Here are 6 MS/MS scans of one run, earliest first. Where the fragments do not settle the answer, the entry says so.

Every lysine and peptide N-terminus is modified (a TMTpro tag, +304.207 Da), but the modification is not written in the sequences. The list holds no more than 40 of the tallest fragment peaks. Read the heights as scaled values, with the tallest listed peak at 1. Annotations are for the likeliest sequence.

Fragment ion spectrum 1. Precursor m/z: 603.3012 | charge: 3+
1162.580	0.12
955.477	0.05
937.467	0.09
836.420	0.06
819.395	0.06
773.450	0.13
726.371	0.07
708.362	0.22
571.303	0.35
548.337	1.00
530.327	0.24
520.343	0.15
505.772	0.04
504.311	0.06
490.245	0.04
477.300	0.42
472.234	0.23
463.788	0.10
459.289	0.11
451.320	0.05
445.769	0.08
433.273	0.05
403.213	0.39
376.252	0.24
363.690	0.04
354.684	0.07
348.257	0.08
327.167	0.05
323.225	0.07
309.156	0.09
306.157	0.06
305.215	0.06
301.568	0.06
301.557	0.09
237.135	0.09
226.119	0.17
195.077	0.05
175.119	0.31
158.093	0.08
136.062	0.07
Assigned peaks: 175.12 (y1+ +R), 306.16 (y2+ +M), 403.21 (y3+ +P), 376.25 (b1+ +A), 477.30 (b2+ +T), 548.34 (b3+ +A), 773.45 (b5+ +PQ), 158.09 (y1-NH3+), 472.23 (y4-H3PO4+), 571.30 (y5-H3PO4+), 708.36 (y6-H3PO4+), 354.68 (y6-H3PO4++), 836.42 (y7-H3PO4+), 937.47 (y8-H3PO4+), 1162.58 (y10-H3PO4+), 459.29 (b2-H2O+), 530.33 (b3-H2O+), 348.26 (a1+), 520.34 (a3+), 226.12 (PQ internal), 237.14 (HV internal), 309.16 (PQT-H2O internal), 327.17 (PQT internal), 305.22 (whole tag)
Suggested sequence: ATAPQTQHVS(+79.97)PMR
Estimated confidence: confident
Explained intensity: 83% | Bond coverage: 7 of 12 | From protein: Elongation factor 1-delta (Eef1d, P57776)

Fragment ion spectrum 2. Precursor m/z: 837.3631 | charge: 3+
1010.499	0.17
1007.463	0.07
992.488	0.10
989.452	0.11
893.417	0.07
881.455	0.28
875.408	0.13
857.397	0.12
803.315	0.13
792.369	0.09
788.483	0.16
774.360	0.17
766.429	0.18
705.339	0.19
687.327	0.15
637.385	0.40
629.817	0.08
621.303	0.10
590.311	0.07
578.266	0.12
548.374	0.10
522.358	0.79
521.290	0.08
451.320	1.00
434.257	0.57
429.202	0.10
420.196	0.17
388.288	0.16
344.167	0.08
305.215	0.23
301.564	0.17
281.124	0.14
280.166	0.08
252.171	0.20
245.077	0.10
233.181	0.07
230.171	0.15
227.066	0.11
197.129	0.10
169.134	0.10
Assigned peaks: 451.32 (y1+ +K), 522.36 (y2+ +A), 637.39 (y3+ +D), 766.43 (y4+ +E), 881.46 (y5+ +D), 1010.50 (y6+ +E), 434.26 (b1+ +E), 521.29 (b2+ +S), 803.32 (b4+ +S(+79.97)D), 992.49 (y6-H2O+), 590.31 (b3-H3PO4+), 705.34 (b4-H3PO4+), 792.37 (b5-H3PO4+), 893.42 (b6-H3PO4+), 1007.46 (b7-H3PO4+), 227.07 (ED-H2O internal), 245.08 (ED internal), 305.22 (whole tag)
Suggested sequence: ESS(+79.97)DSTNT(+79.97)TIEDEDAK
Estimated confidence: tentative
Other contenders: ESS(+79.97)DSTNTT(+79.97)IEDEDAK - tentative
From protein: Calcium/calmodulin-dependent protein kinase type II subunit beta (Camk2b, P28652)

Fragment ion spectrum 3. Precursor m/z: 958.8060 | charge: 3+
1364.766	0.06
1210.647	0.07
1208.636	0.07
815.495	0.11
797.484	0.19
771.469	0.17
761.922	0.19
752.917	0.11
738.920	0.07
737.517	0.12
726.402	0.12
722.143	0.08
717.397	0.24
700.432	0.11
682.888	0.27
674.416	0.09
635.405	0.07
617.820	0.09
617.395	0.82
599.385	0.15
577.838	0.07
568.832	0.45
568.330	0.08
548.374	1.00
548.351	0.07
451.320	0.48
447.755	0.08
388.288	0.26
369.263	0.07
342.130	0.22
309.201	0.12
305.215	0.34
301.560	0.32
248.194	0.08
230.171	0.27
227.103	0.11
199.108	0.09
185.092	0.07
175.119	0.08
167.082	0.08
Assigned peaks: 451.32 (y1+ +K), 548.37 (y2+ +P), 737.52 (b1+ +K), 369.26 (b1++), 617.82 (b5++), 617.40 (y3-H3PO4+), 309.20 (y3-H3PO4++), 815.50 (y5-H3PO4+), 568.83 (b5-H3PO4++), 1364.77 (b7-H3PO4+), 682.89 (b7-H3PO4++), 726.40 (b8-H3PO4++), 761.92 (b9-H3PO4++), 199.11 (PT internal), 227.10 (PE internal), 342.13 (PED internal), 305.22 (whole tag)
Suggested sequence: KNS(+79.97)TDLDSAPEDPTS(+79.97)PK
Estimated confidence: tentative
Other contenders: KNST(+79.97)DLDSAPEDPTS(+79.97)PK - doubtful; KNS(+79.97)TDLDSAPEDPT(+79.97)SPK - doubtful; KNST(+79.97)DLDSAPEDPT(+79.97)SPK - doubtful
From protein: Protein capicua homolog (Cic, Q924A2)

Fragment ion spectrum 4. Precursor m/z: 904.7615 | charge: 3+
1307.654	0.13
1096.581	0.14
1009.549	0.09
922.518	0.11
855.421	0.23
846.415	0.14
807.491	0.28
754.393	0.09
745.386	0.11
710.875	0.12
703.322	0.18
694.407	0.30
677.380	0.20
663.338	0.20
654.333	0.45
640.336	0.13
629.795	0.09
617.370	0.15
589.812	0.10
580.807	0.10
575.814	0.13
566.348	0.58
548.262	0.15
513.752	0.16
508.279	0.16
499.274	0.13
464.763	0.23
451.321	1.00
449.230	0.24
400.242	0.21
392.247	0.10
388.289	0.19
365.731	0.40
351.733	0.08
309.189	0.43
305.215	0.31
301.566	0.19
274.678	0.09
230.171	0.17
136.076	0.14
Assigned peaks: 451.32 (y1+ +K), 566.35 (y2+ +D), 694.41 (y3+ +Q), 807.49 (y4+ +L), 922.52 (y5+ +D), 1009.55 (y6+ +S), 1096.58 (y7+ +S), 392.25 (b1+ +S), 274.68 (b2++ +R), 677.38 (y3-NH3+), 617.37 (b3-H3PO4+), 309.19 (b3-H3PO4++), 365.73 (b4-H3PO4++), 449.23 (b5-H3PO4++), 513.75 (b6-H3PO4++), 703.32 (b9-H3PO4++), 136.08 (Imm-Y), 305.22 (whole tag)
Suggested sequence: SRS(+79.97)LS(+79.97)ESYELSSDLQDK
Estimated confidence: confident
Explained intensity: 58% | Bond coverage: 9 of 16 | From protein: IQ motif and SEC7 domain-containing protein 1 (Iqsec1, Q8R0S2)

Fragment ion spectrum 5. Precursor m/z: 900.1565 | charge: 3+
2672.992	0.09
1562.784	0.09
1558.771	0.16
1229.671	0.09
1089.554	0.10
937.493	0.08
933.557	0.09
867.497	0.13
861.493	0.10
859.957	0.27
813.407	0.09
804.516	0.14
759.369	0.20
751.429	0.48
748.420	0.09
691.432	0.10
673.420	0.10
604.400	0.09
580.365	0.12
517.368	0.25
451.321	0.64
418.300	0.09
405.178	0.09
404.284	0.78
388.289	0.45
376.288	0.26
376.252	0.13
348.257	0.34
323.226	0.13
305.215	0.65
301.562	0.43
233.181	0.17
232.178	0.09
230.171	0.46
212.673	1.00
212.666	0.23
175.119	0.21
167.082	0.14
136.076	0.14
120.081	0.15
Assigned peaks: 451.32 (y1+ +K), 580.37 (y2+ +E), 751.43 (y4+ +GN), 937.49 (y6+ +AD), 404.28 (b1+ +V), 517.37 (b2+ +I), 604.40 (b3+ +S), 691.43 (b4+ +S), 804.52 (b5+ +I), 933.56 (b6+ +E), 673.42 (b4-H2O+), 376.29 (a1+), 867.50 (parent-H3PO4+++), 305.22 (whole tag)
Suggested sequence: VISSIEQKTS(+79.97)ADGNEK
Estimated confidence: leaning
Other contenders: VISSIEQKT(+79.97)SADGNEK - doubtful
From protein: 14-3-3 protein gamma (Ywhag, P61982)

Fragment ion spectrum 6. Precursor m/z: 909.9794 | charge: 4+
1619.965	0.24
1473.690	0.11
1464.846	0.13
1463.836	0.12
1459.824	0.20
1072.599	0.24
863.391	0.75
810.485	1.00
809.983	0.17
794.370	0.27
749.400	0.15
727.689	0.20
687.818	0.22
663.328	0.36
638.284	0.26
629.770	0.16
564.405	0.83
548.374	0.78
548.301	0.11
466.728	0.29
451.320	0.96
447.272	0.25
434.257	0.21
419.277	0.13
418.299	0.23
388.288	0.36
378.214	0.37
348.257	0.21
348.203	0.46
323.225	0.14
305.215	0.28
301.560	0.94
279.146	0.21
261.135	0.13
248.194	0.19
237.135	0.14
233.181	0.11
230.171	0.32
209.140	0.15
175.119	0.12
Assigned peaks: 451.32 (y1+ +K), 548.37 (y2+ +P), 1619.97 (y9+), 810.49 (y9++), 434.26 (b1+ +E), 548.30 (b2+ +N), 663.33 (b3+ +D), 794.37 (b4+ +M), 863.39 (b5-H3PO4+), 1473.69 (b11-H3PO4+), 348.20 (PIH internal), 447.27 (VPIH internal), 305.22 (whole tag)
Suggested sequence: ENDMS(+79.97)PSNNVVPIHVPPTTENKPK
Estimated confidence: fairly confident
Explained intensity: 46% | Bond coverage: 7 of 23 | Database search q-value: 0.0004 | From protein: Ras-related protein Rab-11A (Rab11a, P62492)

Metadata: The sample analysed here came from Mus musculus. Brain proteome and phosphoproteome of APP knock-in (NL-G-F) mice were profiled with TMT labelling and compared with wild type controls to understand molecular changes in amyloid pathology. Sample conditions: material: brain. Enzymatic digestion was performed using trypsin. Data were collected with HCD fragmentation on Q Exactive HF.